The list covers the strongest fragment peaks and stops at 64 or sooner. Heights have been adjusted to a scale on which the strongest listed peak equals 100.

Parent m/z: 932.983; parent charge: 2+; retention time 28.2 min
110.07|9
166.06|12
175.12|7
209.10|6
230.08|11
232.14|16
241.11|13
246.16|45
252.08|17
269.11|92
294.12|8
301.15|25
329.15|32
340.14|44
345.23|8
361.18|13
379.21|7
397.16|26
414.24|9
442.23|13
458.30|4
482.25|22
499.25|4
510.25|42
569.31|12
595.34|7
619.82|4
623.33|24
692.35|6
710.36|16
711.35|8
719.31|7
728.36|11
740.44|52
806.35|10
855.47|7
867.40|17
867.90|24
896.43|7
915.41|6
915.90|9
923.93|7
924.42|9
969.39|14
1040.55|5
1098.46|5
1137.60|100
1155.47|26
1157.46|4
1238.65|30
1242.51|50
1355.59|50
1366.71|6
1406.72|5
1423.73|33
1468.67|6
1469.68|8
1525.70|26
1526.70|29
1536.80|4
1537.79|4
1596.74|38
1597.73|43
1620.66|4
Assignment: GGDVIGQTPANDPANLIGR
ID confidence: 99%
Close rivals: none
Explained intensity: 35%
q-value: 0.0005
Organism: Methanococcus maripaludis
Precursor neutral mass: 1863.951 Da
Termini: one end was not made by the enzyme
Order not fixed by the main ion series: G1-D3, P13-N15
Fragment matches:
- 175.12: y1
- 230.08: b3
- 232.14: y2
- 301.15: a4
- 329.15: b4
- 345.23: y3
- 414.24: a5
- 442.23: b5
- 458.30: y4
- 499.25: b6
- 569.31: y11^2
- 619.82: y12^2
- 710.36: b8-H2O
- 728.36: b8
- 740.44: y7
- 855.47: y8
- 896.43: b10
- 1040.55: y10
- 1137.60: y11
- 1238.65: y12
- 1366.71: y13
- 1406.72: y14-NH3
- 1423.73: y14
- 1536.80: y15

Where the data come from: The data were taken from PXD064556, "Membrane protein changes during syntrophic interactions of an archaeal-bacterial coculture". The study covers Nitratidesulfovibrio vulgaris str. Hildenborough and Methanococcus maripaludis S2. Experimental condition: treatment: monoculture; material: whole cells; medium: CCMA medium, anaerobic, 37 °C; time: stationary phase. The proteins were cleaved with trypsin. Instrument: Orbitrap Exploris 480, HCD.